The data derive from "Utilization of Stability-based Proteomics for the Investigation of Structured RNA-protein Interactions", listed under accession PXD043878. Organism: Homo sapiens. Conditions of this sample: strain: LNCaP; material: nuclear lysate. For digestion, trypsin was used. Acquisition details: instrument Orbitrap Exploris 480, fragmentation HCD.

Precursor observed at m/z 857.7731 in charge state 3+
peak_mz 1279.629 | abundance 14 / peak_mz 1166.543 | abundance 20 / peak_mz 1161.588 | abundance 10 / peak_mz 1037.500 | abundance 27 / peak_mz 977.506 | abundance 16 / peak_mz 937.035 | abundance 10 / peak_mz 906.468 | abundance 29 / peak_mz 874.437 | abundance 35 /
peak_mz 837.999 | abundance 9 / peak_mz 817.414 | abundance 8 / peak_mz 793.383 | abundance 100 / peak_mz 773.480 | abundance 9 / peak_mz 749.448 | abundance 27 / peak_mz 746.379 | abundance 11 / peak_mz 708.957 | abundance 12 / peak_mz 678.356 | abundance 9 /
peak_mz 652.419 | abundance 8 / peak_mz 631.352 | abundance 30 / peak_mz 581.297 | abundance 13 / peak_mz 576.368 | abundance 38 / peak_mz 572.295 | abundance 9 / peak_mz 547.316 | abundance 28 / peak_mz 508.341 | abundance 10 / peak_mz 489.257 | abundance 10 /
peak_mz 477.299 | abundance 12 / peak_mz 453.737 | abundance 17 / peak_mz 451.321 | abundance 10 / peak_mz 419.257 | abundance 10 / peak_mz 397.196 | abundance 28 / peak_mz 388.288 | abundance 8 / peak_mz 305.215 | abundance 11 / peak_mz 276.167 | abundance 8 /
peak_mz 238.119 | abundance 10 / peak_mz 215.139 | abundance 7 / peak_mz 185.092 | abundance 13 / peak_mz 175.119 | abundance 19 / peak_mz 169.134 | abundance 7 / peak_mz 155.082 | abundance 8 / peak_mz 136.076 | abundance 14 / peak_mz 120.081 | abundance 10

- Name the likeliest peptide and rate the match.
  [TMTpro]-NQMDIATTLLEYGADANAVTR
Estimated confidence: 99%

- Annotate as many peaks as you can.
  y1 (175.119); y2 (276.167); y6 (631.352); y7 (746.379); y8 (817.414); y9 (874.437); y10 (1037.500); y11 (1166.543); y12 (1279.629); b1 (419.257); b2 (547.316); b3 (678.356); b4 (793.383); b5 (906.468); b6 (977.506); b8-H2O (1161.588); internal TL (215.139); imm. Y (136.076); tag ion (305.215)